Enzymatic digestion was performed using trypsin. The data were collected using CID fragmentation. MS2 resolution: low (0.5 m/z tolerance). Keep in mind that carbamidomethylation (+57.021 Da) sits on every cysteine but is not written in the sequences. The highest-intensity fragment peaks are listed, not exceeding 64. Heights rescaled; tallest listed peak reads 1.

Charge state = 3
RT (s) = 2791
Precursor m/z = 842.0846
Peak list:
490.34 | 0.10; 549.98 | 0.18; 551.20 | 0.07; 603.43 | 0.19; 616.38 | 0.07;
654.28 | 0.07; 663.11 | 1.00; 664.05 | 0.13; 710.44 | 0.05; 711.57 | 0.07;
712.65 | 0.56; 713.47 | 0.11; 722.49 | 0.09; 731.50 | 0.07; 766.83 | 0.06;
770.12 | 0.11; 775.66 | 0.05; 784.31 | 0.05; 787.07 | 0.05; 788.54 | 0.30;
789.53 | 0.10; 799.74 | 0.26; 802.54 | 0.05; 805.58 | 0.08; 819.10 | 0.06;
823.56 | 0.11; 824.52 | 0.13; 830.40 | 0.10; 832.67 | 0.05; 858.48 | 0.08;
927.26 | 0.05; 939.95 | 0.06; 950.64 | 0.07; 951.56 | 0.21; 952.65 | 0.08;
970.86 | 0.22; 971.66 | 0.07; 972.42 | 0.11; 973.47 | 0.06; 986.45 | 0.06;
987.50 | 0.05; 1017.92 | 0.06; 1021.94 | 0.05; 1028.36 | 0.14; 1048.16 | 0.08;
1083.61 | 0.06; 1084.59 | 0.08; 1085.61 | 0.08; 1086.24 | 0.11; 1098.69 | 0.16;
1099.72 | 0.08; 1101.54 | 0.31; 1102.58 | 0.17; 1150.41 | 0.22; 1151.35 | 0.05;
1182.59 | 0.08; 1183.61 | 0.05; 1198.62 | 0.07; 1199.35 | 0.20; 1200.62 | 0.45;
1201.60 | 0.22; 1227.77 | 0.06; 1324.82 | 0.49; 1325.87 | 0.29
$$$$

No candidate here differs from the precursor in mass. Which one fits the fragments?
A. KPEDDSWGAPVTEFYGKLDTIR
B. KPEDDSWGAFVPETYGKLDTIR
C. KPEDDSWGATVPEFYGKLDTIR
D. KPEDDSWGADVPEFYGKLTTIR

KPEDDSWGADVPEFYGKLTTIR, listed as D. b and y ion matches: 13 for A, 12 for B, 11 for C and 27 for D.

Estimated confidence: very strong, 99%
Peaks accounted for: y11^2 = 663.11 | y12^2 = 712.65 | y11 = 1324.82 | b11 = 1200.62 | b10 = 1101.54 | y7 = 788.54 | y11+i = 1325.87 | y21^3 = 799.74 | y17^2 = 970.86 | y20^2 = 1150.41 | b11+i = 1201.60 | y8 = 951.56 | y5 = 603.43 | y9^2 = 549.98 | b10+i = 1102.58 | y9 = 1098.69 | y18^2 = 1028.36 | y13^2 = 770.12 | y7+i = 789.53 | y4 = 490.34 | a7 = 830.40 | b7 = 858.48 | y8+i = 952.65 | y9+i = 1099.72 | y19^2 = 1085.61 | b11-H2O = 1182.59 | y14^2 = 805.58 | y6 = 731.50 | y21^2 = 1198.62 | b6-H2O = 654.28 | y10 = 1227.77 | b9 = 986.45 | y16^2 = 927.26 | b11-H2O+i = 1183.61